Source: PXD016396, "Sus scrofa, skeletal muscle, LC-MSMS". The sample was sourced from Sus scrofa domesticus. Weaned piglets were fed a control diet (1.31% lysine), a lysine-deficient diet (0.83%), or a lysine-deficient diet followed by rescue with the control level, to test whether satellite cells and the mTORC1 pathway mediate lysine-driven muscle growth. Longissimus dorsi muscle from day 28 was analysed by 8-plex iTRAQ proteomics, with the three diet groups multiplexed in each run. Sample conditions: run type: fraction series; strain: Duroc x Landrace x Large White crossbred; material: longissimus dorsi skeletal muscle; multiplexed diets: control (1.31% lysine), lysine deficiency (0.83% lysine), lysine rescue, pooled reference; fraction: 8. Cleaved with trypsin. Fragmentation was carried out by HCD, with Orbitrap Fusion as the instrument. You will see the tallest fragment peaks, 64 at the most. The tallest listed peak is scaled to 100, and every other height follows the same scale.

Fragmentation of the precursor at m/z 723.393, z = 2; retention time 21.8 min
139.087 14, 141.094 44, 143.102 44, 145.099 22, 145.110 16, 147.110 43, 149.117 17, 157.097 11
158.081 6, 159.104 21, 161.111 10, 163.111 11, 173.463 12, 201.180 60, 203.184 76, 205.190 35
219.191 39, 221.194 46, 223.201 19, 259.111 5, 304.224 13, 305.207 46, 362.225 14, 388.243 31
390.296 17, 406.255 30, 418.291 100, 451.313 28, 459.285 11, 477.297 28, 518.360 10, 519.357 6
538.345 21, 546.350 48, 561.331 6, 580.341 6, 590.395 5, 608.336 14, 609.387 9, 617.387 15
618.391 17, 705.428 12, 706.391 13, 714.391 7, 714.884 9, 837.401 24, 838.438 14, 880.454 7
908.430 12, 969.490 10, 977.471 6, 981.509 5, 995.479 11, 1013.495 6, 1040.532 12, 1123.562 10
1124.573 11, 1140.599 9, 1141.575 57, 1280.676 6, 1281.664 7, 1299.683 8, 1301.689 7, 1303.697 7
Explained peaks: 451.31 y1 +K[+304.2054] | 538.35 y2 +S | 609.39 y3 +A | 362.23 y4^2 +N | 838.44 y5 +D | 969.49 y6 +M | 1040.53 y7 +A | 406.26 b1 +[+304.2054]-T | 477.30 b2 +A | 608.34 b3 +M | 837.40 b5 +DN | 908.43 b6 +A | 995.48 b7 +S | 705.43 y4-18 | 706.39 y4-17 | 459.29 b2-18 | 977.47 b7-18 | 580.34 a3 | 714.39 p-18^2 | 714.88 p-17^2
Top candidate: [+304.2054]-TAMDNASK[+304.2054] (prob. 0.99)
PTMs: an iTRAQ 8-plex tag on the N-terminus and an iTRAQ 8-plex tag on K8; Formula: C46[13C]14H104N16[15N]2O20S; Matched intensity: 22%; Bond coverage: 7 of 7; Protein match: ATP synthase subunit gamma (ATP5C1, A0A0B8RW24); Residues whose order the peaks leave open: none